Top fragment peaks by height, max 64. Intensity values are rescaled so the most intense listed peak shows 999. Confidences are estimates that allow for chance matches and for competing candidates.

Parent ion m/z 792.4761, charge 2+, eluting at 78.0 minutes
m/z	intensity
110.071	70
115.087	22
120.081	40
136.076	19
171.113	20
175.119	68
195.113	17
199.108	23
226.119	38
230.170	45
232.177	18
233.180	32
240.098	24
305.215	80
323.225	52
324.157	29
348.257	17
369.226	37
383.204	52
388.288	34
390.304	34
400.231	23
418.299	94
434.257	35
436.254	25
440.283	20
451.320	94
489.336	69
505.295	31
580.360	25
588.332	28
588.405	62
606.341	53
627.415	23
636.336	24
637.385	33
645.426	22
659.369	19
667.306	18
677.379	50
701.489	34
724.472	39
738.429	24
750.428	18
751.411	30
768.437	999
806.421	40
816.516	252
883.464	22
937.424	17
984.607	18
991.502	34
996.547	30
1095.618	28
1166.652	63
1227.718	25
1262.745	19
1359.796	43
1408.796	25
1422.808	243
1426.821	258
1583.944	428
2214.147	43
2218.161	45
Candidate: (+304.21)-LAVLDPALSPQR
Match confidence: 0.99
PTMs: a TMTpro tag on the N-terminus | Formula: C65[13C]7H123N17[15N]2O20 | Theoretical neutral mass: 1582.9367 Da | Precursor mass error: +0.6 ppm | Share of listed intensity explained: 57% | Backbone bonds with an ion: 8 of 11 | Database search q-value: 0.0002 | From protein: Zinc finger, SWIM-type containing 8 (Zswim8, A0A8I6B124) | Residues: 429-440 | Organism: Rattus norvegicus | Observed mass: 1582.938 Da | Residues the ladder does not order: P6-A7, L8-S9, P10-Q11
Peak annotations:
m/z 171.113: int. AV
m/z 175.119: y1
m/z 226.119: int. PQ
m/z 305.215: intact tag
m/z 383.204: y3-NH3
m/z 390.304: a1
m/z 400.231: y3
m/z 418.299: b1
m/z 489.336: b2
m/z 588.405: b3
m/z 701.489: b4
m/z 750.428: y7-H2O
m/z 751.411: y7-NH3
m/z 768.437: y7
m/z 816.516: b5
m/z 883.464: y8
m/z 984.607: b7
m/z 996.547: y9
m/z 1095.618: y10
m/z 1166.652: y11
m/z 1583.944: p

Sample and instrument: The sample was sourced from Rattus norvegicus. Experimental condition: material: hippocampus; time: aged (70 weeks old at start); tmt mix: ethanol gavage and water gavage rats; fraction: 10. Digestion enzyme: trypsin. Data were collected on Q Exactive HF.